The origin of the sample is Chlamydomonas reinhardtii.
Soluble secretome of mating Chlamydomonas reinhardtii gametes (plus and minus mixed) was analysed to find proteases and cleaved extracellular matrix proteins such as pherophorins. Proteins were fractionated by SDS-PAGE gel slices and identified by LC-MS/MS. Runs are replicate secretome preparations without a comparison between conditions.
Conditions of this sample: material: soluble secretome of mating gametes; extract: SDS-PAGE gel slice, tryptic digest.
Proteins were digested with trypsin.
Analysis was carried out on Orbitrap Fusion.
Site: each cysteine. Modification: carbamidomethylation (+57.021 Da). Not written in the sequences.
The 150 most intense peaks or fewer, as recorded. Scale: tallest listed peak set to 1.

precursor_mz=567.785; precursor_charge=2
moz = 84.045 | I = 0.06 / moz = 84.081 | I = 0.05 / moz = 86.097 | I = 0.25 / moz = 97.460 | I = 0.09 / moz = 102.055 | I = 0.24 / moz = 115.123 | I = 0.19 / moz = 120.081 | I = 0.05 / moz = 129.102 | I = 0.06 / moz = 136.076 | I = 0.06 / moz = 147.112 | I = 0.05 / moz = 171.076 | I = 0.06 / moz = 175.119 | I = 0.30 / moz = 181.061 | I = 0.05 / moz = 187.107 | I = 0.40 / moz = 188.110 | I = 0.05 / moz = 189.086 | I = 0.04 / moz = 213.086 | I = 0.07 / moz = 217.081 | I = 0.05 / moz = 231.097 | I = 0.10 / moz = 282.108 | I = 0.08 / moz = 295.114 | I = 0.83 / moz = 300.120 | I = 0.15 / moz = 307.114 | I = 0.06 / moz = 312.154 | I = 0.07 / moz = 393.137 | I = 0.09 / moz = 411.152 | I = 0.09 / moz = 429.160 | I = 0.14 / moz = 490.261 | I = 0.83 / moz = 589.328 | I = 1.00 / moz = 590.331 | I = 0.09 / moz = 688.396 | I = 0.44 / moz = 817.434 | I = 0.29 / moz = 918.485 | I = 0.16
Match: ESTEVVSIDR
Confidence: very high, 99%
Modified residues: none | Calculated mass: 1133.5564 Da | Explained intensity: 71% | Protein: Rhodanese domain-containing protein (CHLRE_06g271200v5, A0A2K3DNE4) | Species: Chlamydomonas reinhardtii | Precursor neutral mass: 1133.555 Da
Explained peaks: 84.05 is immonium E-H2O; 86.10 is immonium L/I; 102.06 is a(1); 175.12 is y(1); 187.11 is VS internal; 188.11 is VS internal 13C; 189.09 is a(2); 213.09 is TE-H2O internal; 217.08 is b(2); 231.10 is TE internal; 300.12 is b(3)-H2O; 429.16 is b(4)-H2O; 490.26 is y(4); 589.33 is y(5); 590.33 is y(5) 13C; 688.40 is y(6); 817.43 is y(7); 918.49 is y(8)